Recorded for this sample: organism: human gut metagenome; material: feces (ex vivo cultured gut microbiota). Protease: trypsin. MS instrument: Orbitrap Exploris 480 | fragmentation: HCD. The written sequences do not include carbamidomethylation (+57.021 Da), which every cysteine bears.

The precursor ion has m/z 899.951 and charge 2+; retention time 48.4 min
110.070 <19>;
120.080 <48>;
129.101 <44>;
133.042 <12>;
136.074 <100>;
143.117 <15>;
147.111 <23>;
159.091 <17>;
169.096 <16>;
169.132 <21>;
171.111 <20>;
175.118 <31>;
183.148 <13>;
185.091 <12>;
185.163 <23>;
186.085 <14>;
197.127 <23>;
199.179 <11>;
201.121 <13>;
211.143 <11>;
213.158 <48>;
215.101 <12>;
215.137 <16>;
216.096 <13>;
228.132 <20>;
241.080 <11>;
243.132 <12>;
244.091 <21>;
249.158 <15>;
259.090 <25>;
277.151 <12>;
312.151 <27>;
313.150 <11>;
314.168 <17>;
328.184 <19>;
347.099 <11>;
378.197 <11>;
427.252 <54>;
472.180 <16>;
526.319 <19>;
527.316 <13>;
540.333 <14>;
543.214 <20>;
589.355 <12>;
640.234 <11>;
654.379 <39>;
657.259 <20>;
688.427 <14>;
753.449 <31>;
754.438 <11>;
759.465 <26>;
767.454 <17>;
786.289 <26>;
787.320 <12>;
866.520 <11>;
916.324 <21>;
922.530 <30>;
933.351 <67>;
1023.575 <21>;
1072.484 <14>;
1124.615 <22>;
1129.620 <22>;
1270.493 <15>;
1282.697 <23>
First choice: VLVDVLGGIPVDCANEE
How sure: 90%
Modified residues: only the fixed ones
Elemental formula: C77H127N19O28S
Share of listed intensity explained: 32%
Backbone bonds with an ion: 5 of 16
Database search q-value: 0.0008
Observed mass: 1797.887 Da
Assignments:
933.351	y8
427.252	b4
213.158	b2
753.449	b8
312.151	PVD internal
259.090	y2-H2O
185.163	a2
916.324	y8-NH3
228.132	LGG internal
657.259	PVDCAN internal
526.319	b5
328.184	LVD internal
314.168	VDV internal
472.180	PVDC internal
133.042	imm C(cam)
866.520	b9
347.099	DCA internal